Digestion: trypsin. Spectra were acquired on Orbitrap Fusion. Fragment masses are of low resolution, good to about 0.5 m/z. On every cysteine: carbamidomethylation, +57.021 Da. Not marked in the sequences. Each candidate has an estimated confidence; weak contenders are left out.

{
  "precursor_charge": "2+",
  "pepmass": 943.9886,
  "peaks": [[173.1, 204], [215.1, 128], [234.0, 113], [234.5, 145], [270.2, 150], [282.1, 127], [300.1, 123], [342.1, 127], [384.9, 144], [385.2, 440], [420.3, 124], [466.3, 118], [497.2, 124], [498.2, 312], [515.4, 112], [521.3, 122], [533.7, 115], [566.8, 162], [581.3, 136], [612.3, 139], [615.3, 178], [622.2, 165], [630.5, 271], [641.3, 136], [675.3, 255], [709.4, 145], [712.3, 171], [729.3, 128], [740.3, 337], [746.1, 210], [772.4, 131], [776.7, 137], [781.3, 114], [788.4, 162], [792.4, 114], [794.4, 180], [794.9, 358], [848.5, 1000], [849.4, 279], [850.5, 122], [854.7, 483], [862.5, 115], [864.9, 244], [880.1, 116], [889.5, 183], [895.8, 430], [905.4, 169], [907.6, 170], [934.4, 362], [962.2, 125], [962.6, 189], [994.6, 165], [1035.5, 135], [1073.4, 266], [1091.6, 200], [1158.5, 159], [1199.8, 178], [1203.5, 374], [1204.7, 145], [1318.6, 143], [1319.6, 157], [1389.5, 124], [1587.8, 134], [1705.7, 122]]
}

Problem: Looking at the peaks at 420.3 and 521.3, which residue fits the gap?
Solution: A gap of 101.0 fits threonine (T), residue mass 101.0.

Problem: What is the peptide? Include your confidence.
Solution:
1. LSVPTADLQNPETTSVSK (prob. 0.99)

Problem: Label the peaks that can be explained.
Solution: y2 (234.0), y4 (420.3), y5 (521.3), y6 (622.2), y8 (848.5), y9 (962.6), y11 (1203.5), y12 (1318.6), y13 (1389.5), y14++ (746.1), y15 (1587.8), y15++ (794.4), b3 (300.1), b5 (498.2), y10-NH3 (1073.4), b3-H2O (282.1), b9-H2O (907.6), a2 (173.1), y8 isotope (849.4), y11 isotope (1204.7)

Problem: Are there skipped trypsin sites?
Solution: Missed cleavages: none.